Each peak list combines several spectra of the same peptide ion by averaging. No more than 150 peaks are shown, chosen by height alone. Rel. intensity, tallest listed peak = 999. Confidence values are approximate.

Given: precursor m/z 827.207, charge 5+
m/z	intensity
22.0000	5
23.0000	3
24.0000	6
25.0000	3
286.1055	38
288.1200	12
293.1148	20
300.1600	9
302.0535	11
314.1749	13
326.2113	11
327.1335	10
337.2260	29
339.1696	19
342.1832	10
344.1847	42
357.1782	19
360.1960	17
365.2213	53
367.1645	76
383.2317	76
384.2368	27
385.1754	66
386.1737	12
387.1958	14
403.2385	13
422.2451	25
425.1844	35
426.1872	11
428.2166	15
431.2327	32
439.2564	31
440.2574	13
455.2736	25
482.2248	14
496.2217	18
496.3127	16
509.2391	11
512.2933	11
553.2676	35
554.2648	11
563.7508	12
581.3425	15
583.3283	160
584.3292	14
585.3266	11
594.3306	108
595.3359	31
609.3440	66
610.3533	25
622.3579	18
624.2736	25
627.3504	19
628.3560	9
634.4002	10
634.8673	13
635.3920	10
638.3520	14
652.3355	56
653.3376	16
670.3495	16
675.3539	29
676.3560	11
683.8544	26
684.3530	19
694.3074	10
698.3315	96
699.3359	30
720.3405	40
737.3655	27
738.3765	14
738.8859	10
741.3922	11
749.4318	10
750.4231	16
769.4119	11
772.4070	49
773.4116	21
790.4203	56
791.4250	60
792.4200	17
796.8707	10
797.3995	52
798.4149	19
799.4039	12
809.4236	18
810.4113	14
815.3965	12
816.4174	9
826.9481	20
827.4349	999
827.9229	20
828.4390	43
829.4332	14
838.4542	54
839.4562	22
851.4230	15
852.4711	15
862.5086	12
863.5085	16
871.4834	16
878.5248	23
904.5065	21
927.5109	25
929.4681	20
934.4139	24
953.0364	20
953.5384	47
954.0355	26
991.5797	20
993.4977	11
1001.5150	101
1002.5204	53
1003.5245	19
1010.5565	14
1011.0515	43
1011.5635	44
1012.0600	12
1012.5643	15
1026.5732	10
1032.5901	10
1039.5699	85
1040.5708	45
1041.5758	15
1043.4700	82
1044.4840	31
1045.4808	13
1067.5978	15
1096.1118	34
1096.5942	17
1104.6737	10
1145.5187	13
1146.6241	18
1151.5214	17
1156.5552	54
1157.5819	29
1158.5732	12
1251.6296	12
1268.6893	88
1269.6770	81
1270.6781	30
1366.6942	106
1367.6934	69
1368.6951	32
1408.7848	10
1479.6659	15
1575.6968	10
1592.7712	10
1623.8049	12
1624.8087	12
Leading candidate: NYFAQLNGQDVNDLYELVLAEVEQPLLDMVMQYTR (90%)
Chemical formula: C184H283N45O59S2
Monoisotopic mass: 4130.9969 Da
Explained intensity: 20%
Bonds covered: 14 of 34
Protein match: DNA-binding protein Fis (fis, P0A6R3)
Position in protein: 37-71
Taxon: Escherichia coli
Annotated peaks:
1366.69 → y11
698.33 → y5
1043.47 → y8
1367.69 → y11 M+1
1156.56 → y9
797.40 → y6
720.34 → b6-NH3
425.18 → b3
1368.70 → y11 M+2
439.26 → int(PLLD)
1044.48 → y8 M+1
699.34 → y5 M+1
737.37 → b6
683.85 → y11^2
624.27 → b5
339.17 → int(VEQ-H2O)
798.41 → y6 M+1
357.18 → int(VEQ)
684.35 → y11^2 M+1
496.22 → b4
1151.52 → b10
851.42 → b7
1479.67 → b13
738.38 → b6 M+1
440.26 → int(PLLD) M+1
314.17 → int(LAE)
1045.48 → y8 M+2
1623.80 → y13
1251.63 → y10-H2O
1624.81 → y13 M+1
426.19 → b3 M+1
1592.77 → b14
1575.70 → b14-NH3
300.16 → int(AEV)

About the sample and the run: Origin (species): Escherichia coli. Fragmentation by HCD.